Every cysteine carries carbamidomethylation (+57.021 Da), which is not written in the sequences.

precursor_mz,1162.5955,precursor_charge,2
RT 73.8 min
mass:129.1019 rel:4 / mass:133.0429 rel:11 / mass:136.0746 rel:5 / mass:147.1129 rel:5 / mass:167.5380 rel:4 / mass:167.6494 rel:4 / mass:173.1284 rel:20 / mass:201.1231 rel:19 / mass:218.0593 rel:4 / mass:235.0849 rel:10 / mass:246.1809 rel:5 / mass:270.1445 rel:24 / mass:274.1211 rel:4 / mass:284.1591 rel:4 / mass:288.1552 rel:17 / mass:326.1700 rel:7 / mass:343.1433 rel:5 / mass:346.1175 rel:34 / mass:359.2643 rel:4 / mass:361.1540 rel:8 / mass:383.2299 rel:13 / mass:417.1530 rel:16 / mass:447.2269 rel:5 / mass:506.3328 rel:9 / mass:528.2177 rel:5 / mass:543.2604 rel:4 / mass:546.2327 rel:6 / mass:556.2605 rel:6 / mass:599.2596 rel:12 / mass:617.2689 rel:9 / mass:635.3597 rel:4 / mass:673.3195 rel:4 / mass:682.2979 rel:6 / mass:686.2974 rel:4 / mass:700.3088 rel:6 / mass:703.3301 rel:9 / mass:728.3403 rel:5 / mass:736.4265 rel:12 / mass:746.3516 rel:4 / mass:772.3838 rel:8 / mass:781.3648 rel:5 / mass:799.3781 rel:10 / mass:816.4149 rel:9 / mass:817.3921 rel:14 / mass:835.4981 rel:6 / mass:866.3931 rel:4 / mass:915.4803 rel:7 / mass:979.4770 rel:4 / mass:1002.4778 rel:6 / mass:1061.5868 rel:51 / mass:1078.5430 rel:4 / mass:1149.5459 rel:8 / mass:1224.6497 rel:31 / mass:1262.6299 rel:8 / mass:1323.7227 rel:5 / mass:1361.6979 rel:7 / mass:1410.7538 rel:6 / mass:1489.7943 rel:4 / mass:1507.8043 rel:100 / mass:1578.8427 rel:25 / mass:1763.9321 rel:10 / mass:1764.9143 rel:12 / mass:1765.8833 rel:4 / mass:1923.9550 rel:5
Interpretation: TVSICGQAPSVYPEVTEFLVK (99%)
Mods: only the fixed ones
Monoisotopic mass: 2323.1770 Da
Precursor mass error: -0.2 ppm
Matched intensity: 77%
Bonds covered: 16 of 20
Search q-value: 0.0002
Peaks accounted for:
| m/z | ion |
|---|---|
| 129.1019 | y1-H2O+ |
| 133.0429 | C(cam) immonium |
| 136.0746 | Y immonium |
| 147.1129 | y1+ |
| 173.1284 | a2+ |
| 201.1231 | b2+ |
| 218.0593 | int(CG) |
| 246.1809 | y2+ |
| 270.1445 | b3-H2O+ |
| 274.1211 | int(IC) |
| 284.1591 | int(PSV) |
| 288.1552 | b3+ |
| 326.1700 | int(PEV) |
| 343.1433 | int(SIC-H2O) |
| 346.1175 | int(CGQ) |
| 359.2643 | y3+ |
| 361.1540 | int(SIC) |
| 383.2299 | b4-H2O+ |
| 417.1530 | int(CGQA) |
| 447.2269 | int(PSVY) |
| 506.3328 | y4+ |
| 543.2604 | b5-H2O+ |
| 556.2605 | int(PEVTE) |
| 673.3195 | int(PSVYPE) |
| 703.3301 | int(PEVTEF) |
| 728.3403 | b7-H2O+ |
| 736.4265 | y6+ |
| 746.3516 | b7+ |
| 799.3781 | b8-H2O+ |
| 817.3921 | b8+ |
| 835.4981 | y7+ |
| 1061.5868 | y9+ |
| 1224.6497 | y10+ |
| 1323.7227 | y11+ |
| 1410.7538 | y12+ |
| 1489.7943 | y13-H2O+ |
| 1507.8043 | y13+ |
| 1578.8427 | y14+ |
| 1763.9321 | y16+ |
| 1923.9550 | y17+ |

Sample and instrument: Sample conditions: organism: Metallosphaera javensis and Candidatus Micrarchaeota ARM-1; material: whole cells; treatment: co-culture with symbiont ARM-1. Protease for the digest: trypsin. Run on Orbitrap Exploris 480, fragmented with HCD.